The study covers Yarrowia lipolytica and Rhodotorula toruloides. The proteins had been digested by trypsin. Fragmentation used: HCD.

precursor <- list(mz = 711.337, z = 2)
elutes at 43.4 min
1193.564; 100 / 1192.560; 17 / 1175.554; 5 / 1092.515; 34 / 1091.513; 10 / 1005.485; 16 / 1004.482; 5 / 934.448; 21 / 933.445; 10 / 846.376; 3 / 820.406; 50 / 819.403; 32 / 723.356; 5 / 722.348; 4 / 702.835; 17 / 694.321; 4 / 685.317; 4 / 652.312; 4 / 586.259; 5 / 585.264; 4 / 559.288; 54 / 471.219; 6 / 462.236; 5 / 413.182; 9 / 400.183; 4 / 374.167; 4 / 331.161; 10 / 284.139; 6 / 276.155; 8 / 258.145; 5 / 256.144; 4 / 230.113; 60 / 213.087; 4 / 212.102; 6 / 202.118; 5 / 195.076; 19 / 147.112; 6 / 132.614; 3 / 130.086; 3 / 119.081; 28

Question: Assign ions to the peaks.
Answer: 147.112 -> y1; 276.155 -> y2; 462.236 -> y3; 559.288 -> y4; 722.348 -> y5; 819.403 -> y6; 933.445 -> y7; 1004.482 -> y8; 1091.513 -> y9; 1192.560 -> y10; 230.113 -> b2; 331.161 -> b3; 130.086 -> y1-NH3; 258.145 -> y2-H2O; 212.102 -> b2-H2O; 213.087 -> b2-NH3; 400.183 -> b4-H2O; 471.219 -> b5-H2O; 585.264 -> b6-H2O; 202.118 -> a2; 256.144 -> internal-PW-CO; 284.139 -> internal-PW; 374.167 -> internal-TSAN; 413.182 -> internal-PWE

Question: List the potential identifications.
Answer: TQTSANPYPWEK [confident]

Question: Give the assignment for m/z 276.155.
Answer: The peak at m/z 276.155 is y2: the last 2 residues (EK), charge 1+.